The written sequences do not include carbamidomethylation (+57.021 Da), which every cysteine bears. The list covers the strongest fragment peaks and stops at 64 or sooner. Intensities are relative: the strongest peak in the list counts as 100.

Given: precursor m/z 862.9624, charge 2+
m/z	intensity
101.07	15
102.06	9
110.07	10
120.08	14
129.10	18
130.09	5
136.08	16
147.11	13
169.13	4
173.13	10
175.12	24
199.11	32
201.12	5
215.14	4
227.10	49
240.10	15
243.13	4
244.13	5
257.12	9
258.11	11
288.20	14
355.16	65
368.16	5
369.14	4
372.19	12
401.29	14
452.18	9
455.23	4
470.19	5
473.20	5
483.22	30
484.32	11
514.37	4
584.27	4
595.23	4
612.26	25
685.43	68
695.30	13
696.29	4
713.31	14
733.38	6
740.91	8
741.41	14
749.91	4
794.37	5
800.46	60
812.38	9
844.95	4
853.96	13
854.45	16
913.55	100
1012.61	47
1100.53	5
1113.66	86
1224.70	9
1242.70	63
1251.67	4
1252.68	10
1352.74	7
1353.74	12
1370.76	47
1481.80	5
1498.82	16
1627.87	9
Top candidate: PEQQETVLDGNLIIR (99%)
Modified residues: none; Elemental formula: C74H125N21O26; Calculated mass: 1723.9105 Da; Bond coverage: 13 of 14; Protein: Inter-alpha-trypsin inhibitor heavy chain H4 (ITIH4, Q14624); Species: Homo sapiens; Precursor neutral mass: 1723.910 Da
Assignments:
  175.12 y1
  288.20 y2
  401.29 y3
  514.37 y4
  685.43 y6
  800.46 y7
  913.55 y8
  1012.61 y9
  1113.66 y10
  1242.70 y11
  1370.76 y12
  1498.82 y13
  749.91 y13++
  1627.87 y14
  227.10 b2
  355.16 b3
  483.22 b4
  612.26 b5
  713.31 b6
  812.38 b7
  1224.70 y11-H2O
  1352.74 y12-H2O
  1353.74 y12-NH3
  1481.80 y13-NH3
  740.91 y13-H2O++
  741.41 y13-NH3++
  595.23 b5-NH3
  695.30 b6-H2O
  794.37 b7-H2O
  199.11 a2
  455.23 a4
  584.27 a5
  853.96 p-H2O++
  854.45 p-NH3++
  173.13 int. TV-CO
  201.12 int. TV
  240.10 int. EQ-H2O
  257.12 int. QQ
  258.11 int. EQ
  101.07 immonium Q
  102.06 immonium E

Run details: This one is from Homo sapiens. The sample: extract: depleted plasma, basic reversed-phase peptide fraction; fraction: 7. Fragmentation: HCD.